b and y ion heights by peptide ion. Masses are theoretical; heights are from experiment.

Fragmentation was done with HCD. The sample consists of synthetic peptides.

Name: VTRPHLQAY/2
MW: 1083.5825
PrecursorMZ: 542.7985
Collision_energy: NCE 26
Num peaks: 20
182.0812 15 y1+
201.1234 2 b2+
253.1183 14 y2+
296.1717 2 b5++
352.7137 6 b6++
357.2245 11 b3+
381.1768 8 y3+
416.7430 100 b7++
442.7405 1 y7++
452.2616 100 b8++
493.2643 4 y8++
494.2609 4 y4+
591.3362 20 b5+
631.3198 1 y5+
704.4202 31 b6+
728.3726 10 y6+
832.4788 17 b7+
884.4737 3 y7+
903.5159 8 b8+
985.5214 3 y8+

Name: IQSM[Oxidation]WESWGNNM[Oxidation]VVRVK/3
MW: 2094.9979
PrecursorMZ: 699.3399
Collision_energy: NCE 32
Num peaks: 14
147.1128 39 y1+
242.1499 99 b2+
246.1812 12 y2+
329.1819 19 b3+
402.2823 53 y3+
501.3507 35 y4+
600.4191 18 y5+
609.8242 14 y10++
653.3403 47 y11++
717.8616 18 y12++
810.9012 54 y13++
927.9349 100 y15++
1032.5619 47 y9+
1305.6732 12 y11+

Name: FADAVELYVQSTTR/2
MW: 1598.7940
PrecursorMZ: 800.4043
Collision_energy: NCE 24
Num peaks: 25
175.1190 2 y1+
219.1128 9 b2+
276.1666 4 y2+
334.1397 26 b3+
377.2143 5 y3+
405.1768 30 b4+
464.2463 17 y4+
504.2453 23 b5+
548.7853 1 y9++
592.3049 26 y5+
598.3195 1 y10++
633.2878 15 b6+
691.3734 37 y6+
746.3719 13 b7+
854.4366 67 y7+
909.4352 10 b8+
967.5208 43 y8+
1008.5037 6 b9+
1096.5634 100 y9+
1136.5623 2 b10+
1195.6317 29 y10+
1223.5942 1 b11+
1266.6688 8 y11+
1381.6958 11 y12+
1452.7329 1 y13+

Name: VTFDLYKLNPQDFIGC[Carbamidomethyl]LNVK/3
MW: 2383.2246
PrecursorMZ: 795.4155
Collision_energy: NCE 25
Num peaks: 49
147.1128 5 y1+
201.1234 54 b2+
246.1812 4 y2+
345.6838 1 y6++
348.1918 1 b3+
360.2242 8 y3+
402.2258 4 y7++
463.2187 15 b4+
473.3082 4 y4+
475.7600 4 y8++
533.2735 1 y9++
547.7977 4 b9++
576.3028 13 b5+
596.3240 2 b10++
597.3028 1 y10++
633.3389 10 y5+
645.8292 85 y11++
660.3533 5 b11++
690.3604 100 y6+
702.8506 5 y12++
717.8668 25 b12++
739.3661 9 b6+
759.3927 1 y13++
791.4010 11 b13++
803.4444 41 y7+
823.4402 17 y14++
847.9431 3 b14++
867.4611 4 b7+
876.4538 1 b15++
904.9718 43 y15++
950.5128 27 y8+
961.5139 20 y16++
980.5452 9 b8+
1013.0112 1 b17++
1019.0273 35 y17++
1065.5398 37 y9+
1070.0326 1 b18++
1092.5615 72 y18++
1094.5880 41 b9+
1119.5668 5 b19++
1143.0853 12 y19++
1193.5983 3 y10+
1290.6511 13 y11+
1319.6995 2 b11+
1404.6940 4 y12+
1434.7263 4 b12+
1517.7781 3 y13+
1581.7948 2 b13+
1694.8788 1 b14+

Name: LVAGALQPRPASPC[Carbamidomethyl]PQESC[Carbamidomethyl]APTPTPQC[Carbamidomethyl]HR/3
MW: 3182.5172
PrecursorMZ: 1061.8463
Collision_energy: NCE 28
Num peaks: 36
175.1190 18 y1+
213.1598 20 b2+
284.1969 6 b3+
312.1779 6 y2+
341.2183 9 b4+
349.1636 9 y5++
412.2554 18 b5+
448.2138 20 y7++
472.2085 7 y3+
525.3395 12 b6+
547.2640 13 y9++
582.7826 8 y10++
653.3981 15 b7+
697.3198 40 y5+
706.3139 7 y12++
770.8352 4 y13++
883.3909 35 y15++
895.4203 52 y7+
906.5519 9 b9+
996.4680 14 y8+
1011.9326 9 y17++
1074.6418 5 b11+
1093.5208 100 y9+
1094.5355 52 b21++
1139.4935 5 y20++
1161.6738 16 b12+
1164.5579 26 y10+
1266.0704 41 y22++
1324.5885 13 y11+
1330.0997 12 y23++
1386.6418 15 y24++
1411.6205 15 y12+
1418.7573 30 b14+
1450.6710 6 y26++
1486.1896 26 y27++
1765.7744 6 y15+

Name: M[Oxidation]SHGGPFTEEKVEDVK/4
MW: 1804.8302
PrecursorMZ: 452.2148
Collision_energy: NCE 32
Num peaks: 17
147.1128 47 y1+
243.5919 2 b5++
246.1812 100 y2+
292.1183 3 b6++
361.2082 8 y3+
423.7320 6 y7++
429.1551 2 b4+
440.8943 3 y11+++
486.1765 36 b5+
488.2533 9 y8++
490.2508 16 y4+
538.7772 27 y9++
589.3192 20 y5+
612.3113 10 y10++
717.4141 12 y6+
846.4567 15 y7+
975.4993 6 y8+

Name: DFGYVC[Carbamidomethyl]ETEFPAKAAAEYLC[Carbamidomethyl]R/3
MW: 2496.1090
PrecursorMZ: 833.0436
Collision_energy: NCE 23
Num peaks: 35
175.1190 1 y1+
263.1026 23 b2+
320.1241 42 b3+
335.1496 1 y2+
448.2337 2 y3+
483.1874 25 b4+
541.2766 3 y9++
576.7952 1 y10++
582.2559 13 b5+
611.2970 4 y4+
625.3215 16 y11++
698.8557 12 y12++
740.3396 4 y5+
742.2865 2 b6+
763.3770 5 y13++
808.3585 1 b14++
811.3767 9 y6+
813.9009 16 y14++
843.8771 1 b15++
871.3291 1 b7+
878.4222 18 y15++
882.4138 6 y7+
953.4509 6 y8+
958.4375 100 y16++
972.3768 1 b8+
1007.9717 81 y17++
1081.5459 1 y9+
1089.5034 12 y18++
1101.4193 1 b9+
1118.0140 44 y19++
1152.5830 1 y10+
1248.4878 1 b10+
1249.6357 6 y11+
1396.7042 1 y12+
1416.5776 1 b12+

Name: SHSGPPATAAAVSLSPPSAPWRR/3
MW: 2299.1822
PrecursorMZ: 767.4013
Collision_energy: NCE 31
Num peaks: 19
175.1190 4 y1+
225.0982 70 b2+
312.1302 15 b3+
369.1517 5 b4+
483.7670 4 y8++
712.3939 2 y13++
747.9124 3 y14++
783.4310 3 y15++
833.9548 5 y16++
869.4734 4 y17++
869.4741 4 y7+
917.9998 15 y18++
948.4534 2 b11+
966.5261 31 y19++
966.5268 31 y8+
995.0369 64 y20++
1038.5529 100 y21++
1053.5588 2 y9+
1253.6749 2 y11+

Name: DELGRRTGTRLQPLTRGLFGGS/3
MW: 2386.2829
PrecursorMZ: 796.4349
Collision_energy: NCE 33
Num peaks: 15
106.0499 46 y1+
163.0713 27 y2+
245.0768 84 b2+
364.1959 16 b6++
571.2834 76 b5+
571.8049 49 b10++
628.3469 19 b11++
693.3679 22 y7+
701.4017 48 y13++
780.4363 50 y15++
830.9601 68 y16++
909.0107 82 y17++
1004.5524 100 y10+
1132.6110 34 y11+
1245.6949 32 y12+

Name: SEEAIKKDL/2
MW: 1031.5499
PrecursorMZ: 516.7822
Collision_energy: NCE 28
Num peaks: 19
132.1019 7 y1+
217.0819 100 b2+
247.1288 17 y2+
344.2236 5 y6++
346.1245 32 b3+
375.2238 25 y3+
393.7214 2 b7++
408.7449 50 y7++
417.1616 35 b4+
451.2349 52 b8++
473.2662 20 y8++
503.3188 44 y4+
530.2457 11 b5+
616.4028 33 y5+
658.3406 2 b6+
687.4399 51 y6+
786.4356 12 b7+
816.4825 84 y7+
901.4625 8 b8+

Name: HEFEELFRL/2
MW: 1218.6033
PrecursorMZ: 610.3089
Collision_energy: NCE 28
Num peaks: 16
132.1019 1 y1+
267.1088 59 b2+
288.2030 2 y2+
414.1772 6 b3+
435.2714 4 y3+
466.7111 1 b7++
543.2198 4 b4+
544.7616 10 b8++
548.3555 7 y4+
672.2624 5 b5+
677.3981 10 y5+
785.3464 4 b6+
806.4407 16 y6+
932.4149 2 b7+
953.5091 100 y7+
1082.5516 57 y8+

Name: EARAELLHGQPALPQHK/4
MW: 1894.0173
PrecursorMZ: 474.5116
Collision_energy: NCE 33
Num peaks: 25
147.1128 2 y1+
255.1452 8 y4++
284.1717 17 y2+
311.6872 1 y5++
357.1881 1 b3+
369.1965 1 b10+++
395.7321 1 y7++
412.2303 2 y3+
460.7511 8 b8++
489.2618 15 b9++
509.2831 36 y4+
553.2911 100 b10++
556.8016 1 y10++
557.2678 2 b5+
601.8174 5 b11++
622.3671 5 y5+
637.3360 17 b12++
670.3519 3 b6+
693.4042 1 y6+
693.8781 1 b13++
783.4359 9 b7+
790.4570 1 y7+
920.4948 2 b8+
977.5163 2 b9+
1105.5748 2 b10+

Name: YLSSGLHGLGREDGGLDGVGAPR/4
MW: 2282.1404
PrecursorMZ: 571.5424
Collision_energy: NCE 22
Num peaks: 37
136.5895 1 y2++
175.1190 1 y1+
200.6188 1 y4++
272.1717 2 y2+
277.1547 17 b2+
278.6637 1 y6++
336.1772 1 y7++
343.2088 1 y3+
364.1867 1 b3+
379.6952 1 b7++
400.2303 25 y4+
493.2587 1 b10++
499.2987 1 y5+
538.2741 1 b16+++
554.9484 1 y17+++
556.3202 2 y6+
571.3093 20 b11++
576.6165 2 b17+++
595.6236 4 b18+++
611.6503 1 y19+++
628.6464 3 b19+++
635.8306 1 b12++
640.6609 4 y20+++
647.6536 1 b20+++
669.6716 100 y21+++
671.3471 1 y7+
678.3367 1 y14++
707.3663 13 y22+++
734.8788 1 y15++
750.3655 1 b15++
763.3895 2 y16++
806.9075 2 b16++
831.9189 1 y17++
864.4210 2 b17++
892.9318 12 b18++
898.4741 1 y10+
942.4659 1 b19++